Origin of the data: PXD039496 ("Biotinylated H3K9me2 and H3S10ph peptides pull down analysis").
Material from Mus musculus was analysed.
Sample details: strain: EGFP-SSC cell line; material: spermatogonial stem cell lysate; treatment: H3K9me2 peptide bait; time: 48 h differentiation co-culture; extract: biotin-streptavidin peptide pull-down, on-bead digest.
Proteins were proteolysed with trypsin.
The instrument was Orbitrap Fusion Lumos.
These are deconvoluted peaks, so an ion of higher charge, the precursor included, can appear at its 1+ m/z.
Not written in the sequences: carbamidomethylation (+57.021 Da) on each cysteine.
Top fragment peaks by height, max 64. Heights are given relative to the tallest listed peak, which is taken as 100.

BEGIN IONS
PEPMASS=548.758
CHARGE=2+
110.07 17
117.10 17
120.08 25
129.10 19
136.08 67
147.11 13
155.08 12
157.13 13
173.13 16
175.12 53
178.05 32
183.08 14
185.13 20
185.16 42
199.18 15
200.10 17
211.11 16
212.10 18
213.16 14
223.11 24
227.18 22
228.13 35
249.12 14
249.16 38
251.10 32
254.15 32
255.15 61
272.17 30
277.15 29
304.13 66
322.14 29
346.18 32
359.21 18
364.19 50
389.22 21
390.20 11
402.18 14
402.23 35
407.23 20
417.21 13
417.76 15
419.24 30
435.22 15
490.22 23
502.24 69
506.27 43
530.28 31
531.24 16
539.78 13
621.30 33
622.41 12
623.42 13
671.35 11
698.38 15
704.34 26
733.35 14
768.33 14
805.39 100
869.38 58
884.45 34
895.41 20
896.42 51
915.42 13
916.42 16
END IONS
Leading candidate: VQTM(ox)DFSPR
Estimated confidence: very high
Elemental formula: C46H73N13O16S
Theoretical neutral mass: 1095.5019 Da
Intensity explained: 30%
Backbone bonds with an ion: 7 of 8
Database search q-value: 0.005
Protein: U3 small nucleolar RNA-associated protein 18 homolog (Utp18, Q5SSI6)
Residues: 520-528
Species: Mus musculus
Measured neutral mass: 1095.501 Da
Stretches of unproven order: V1-Q2
Fragment ions: y1 (175.12), y2 (272.17), y3 (359.21), y4 (506.27), y5 (621.30), y6 (768.33), y7 (869.38), b2 (228.13), y2-NH3 (255.15), y6-CH4SO (704.34), y7-CH4SO (805.39), y8-H2O++ (490.22), b2-NH3 (211.11), immonium F (120.08)